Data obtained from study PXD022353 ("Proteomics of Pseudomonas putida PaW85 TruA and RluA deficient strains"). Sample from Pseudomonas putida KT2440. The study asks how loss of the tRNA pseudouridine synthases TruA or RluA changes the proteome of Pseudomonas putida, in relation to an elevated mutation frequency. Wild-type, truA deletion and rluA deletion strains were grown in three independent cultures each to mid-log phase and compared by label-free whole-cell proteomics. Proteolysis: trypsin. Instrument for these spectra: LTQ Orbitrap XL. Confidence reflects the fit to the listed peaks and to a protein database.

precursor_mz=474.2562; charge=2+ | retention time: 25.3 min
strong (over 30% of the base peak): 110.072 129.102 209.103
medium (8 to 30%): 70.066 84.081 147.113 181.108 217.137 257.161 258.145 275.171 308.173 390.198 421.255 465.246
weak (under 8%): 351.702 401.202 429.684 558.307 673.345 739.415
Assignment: HAVLHN(+0.98)QK
Conf.: almost certain, 99%
Mods: deamidation on N6; Formula: C41H66N14O12; Calculated mass: 946.4985 Da; Mass error: -0.7 ppm; Intensity explained: 94%; Taxon: Pseudomonas putida; Order taken from the database: H1-A2
Peaks accounted for:
mz,ion
84.081,immonium K-NH3
110.072,immonium H
129.102,y1-H2O
147.113,y1
181.108,a2
209.103,b2
257.161,y2-H2O
258.145,y2-NH3
275.171,y2
308.173,b3
390.198,y3
401.202,b7 2+
421.255,b4
465.246,parent-H2O 2+
558.307,b5
673.345,b6
739.415,y6